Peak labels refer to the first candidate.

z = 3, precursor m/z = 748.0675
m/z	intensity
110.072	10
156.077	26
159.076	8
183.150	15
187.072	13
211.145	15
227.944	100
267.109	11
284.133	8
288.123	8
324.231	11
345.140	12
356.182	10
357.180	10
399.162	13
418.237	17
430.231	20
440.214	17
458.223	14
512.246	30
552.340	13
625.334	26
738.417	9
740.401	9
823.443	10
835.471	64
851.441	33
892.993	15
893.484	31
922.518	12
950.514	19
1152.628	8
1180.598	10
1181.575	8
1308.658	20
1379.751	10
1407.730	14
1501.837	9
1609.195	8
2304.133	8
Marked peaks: 156.077 -> y1; 284.133 -> y2; 399.162 -> y3; 512.246 -> y4; 625.334 -> y5; 738.417 -> y6; 835.471 -> y7; 418.237 -> y7++; 892.993 -> y16++; 159.076 -> b2; 288.123 -> b3; 345.140 -> b4; 458.223 -> b5; 1180.598 -> b12; 1308.658 -> b13; 1407.730 -> b14; 922.518 -> b18++; 267.109 -> y2-NH3; 440.214 -> b5-H2O; 430.231 -> a5; 183.150 -> internal LP-CO; 187.072 -> internal GE; 211.145 -> internal LP; 324.231 -> internal PLI; 357.180 -> internal LDQ; 552.340 -> internal PLILD; 110.072 -> imm. H
Plausible peptides:
1. TGEGLPPRVDSAQVPLILDQH (secure)
Calculated monoisotopic mass: 2241.1753 Da
Precursor mass error: +2.4 ppm
Explained intensity: 63%
Backbone bonds with an ion: 13 of 20
Protein: Alpha-sarcoglycan isoform 1 (SGCA, A0A0P6K460)

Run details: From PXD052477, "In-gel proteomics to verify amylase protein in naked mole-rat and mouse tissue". Organisms in this study: Mus musculus and Heterocephalus glaber. Sample details: extract: in-gel tryptic digest. Protease used: trypsin. Run on Orbitrap Exploris 480, fragmented with HCD.